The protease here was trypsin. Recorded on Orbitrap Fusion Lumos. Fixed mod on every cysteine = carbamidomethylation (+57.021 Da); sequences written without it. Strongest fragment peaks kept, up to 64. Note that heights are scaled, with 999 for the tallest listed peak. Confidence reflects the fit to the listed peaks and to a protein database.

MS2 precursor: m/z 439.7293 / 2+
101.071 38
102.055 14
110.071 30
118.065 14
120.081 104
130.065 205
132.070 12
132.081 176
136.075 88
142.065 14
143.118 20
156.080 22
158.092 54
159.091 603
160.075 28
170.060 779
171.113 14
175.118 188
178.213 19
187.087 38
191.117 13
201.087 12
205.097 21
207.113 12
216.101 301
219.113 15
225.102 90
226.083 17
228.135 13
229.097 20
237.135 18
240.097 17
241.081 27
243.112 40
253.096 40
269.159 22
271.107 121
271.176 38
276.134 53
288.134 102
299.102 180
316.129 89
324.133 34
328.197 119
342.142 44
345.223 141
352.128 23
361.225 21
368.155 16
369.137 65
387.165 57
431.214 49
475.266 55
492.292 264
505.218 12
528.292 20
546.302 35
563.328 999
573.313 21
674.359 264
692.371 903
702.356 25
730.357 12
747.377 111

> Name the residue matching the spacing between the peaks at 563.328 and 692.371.
A residue mass of 129.043, that of glutamate (E), matches the observed gap of 129.043.

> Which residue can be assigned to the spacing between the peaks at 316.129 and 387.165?
The gap comes to 71.036. The residue that fits is alanine (A), residue mass 71.037.

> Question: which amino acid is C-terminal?
Arginine, i.e. R.

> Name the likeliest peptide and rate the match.
#1 WEAFGLR - 0.99

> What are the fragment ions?
immonium E = 102.055, immonium F = 120.081, int(GL-CO) = 143.118, y1-NH3 = 158.092, immonium W = 159.091, int(GL) = 171.113, y1 = 175.118, int(AF-CO) = 191.117, int(EA) = 201.087, int(FG) = 205.097, int(AF) = 219.113, y2-NH3 = 271.176, int(AFG) = 276.134, a2 = 288.134, b2 = 316.129, y3-NH3 = 328.197, y3 = 345.223, b3 = 387.165, precursor-NH3++ = 431.214, y4-NH3 = 475.266, y4 = 492.292, y5-NH3 = 546.302, y5 = 563.328, y6-H2O = 674.359, y6 = 692.371

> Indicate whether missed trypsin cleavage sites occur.
No.